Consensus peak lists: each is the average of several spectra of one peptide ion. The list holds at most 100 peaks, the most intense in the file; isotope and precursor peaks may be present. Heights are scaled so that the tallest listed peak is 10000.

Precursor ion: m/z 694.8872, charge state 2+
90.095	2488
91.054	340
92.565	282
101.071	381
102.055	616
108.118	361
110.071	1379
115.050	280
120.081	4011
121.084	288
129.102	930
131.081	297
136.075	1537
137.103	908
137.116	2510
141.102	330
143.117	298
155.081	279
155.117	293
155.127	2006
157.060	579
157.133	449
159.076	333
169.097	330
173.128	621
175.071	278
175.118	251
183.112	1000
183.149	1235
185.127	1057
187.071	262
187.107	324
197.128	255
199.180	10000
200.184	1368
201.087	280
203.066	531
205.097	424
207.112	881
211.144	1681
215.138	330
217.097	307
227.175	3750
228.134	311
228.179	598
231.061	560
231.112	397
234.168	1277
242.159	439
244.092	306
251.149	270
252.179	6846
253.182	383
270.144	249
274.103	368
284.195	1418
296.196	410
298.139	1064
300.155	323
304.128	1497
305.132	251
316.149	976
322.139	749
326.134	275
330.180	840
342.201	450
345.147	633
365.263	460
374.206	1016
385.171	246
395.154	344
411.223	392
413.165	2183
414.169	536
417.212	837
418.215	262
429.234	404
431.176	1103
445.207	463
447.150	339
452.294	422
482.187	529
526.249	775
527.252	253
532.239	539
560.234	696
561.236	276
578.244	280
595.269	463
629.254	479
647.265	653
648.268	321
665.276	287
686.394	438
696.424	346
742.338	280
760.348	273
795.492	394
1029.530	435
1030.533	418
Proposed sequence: LLIDS[+27.9949]LSFSIPK[+27.9949]
Match confidence: 20%
Could also be: LLIDSLSFS[+27.9949]IPK[+27.9949] (prob. 20%); LLIDSLS[+27.9949]FSIPK[+27.9949] (prob. 15%)
Peak assignments (first sequence): 227.175 [b2], 199.180 [a2], 686.394 [precursor-NH3 2+], 298.139 [internal S[+27.9949]LS-H2O], 304.128 [internal SFS-H2O], 316.149 [internal S[+27.9949]LS], 322.139 [internal SFS], 342.201 [internal LID], 431.176 [internal DS[+27.9949]LS], 120.081 [imm. F], 121.084 [imm. F isotope], 200.184 [a2 isotope], 228.179 [b2 isotope], 305.132 [internal SFS-H2O isotope]

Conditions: Sample from Escherichia coli. Method used for fragmentation: HCD.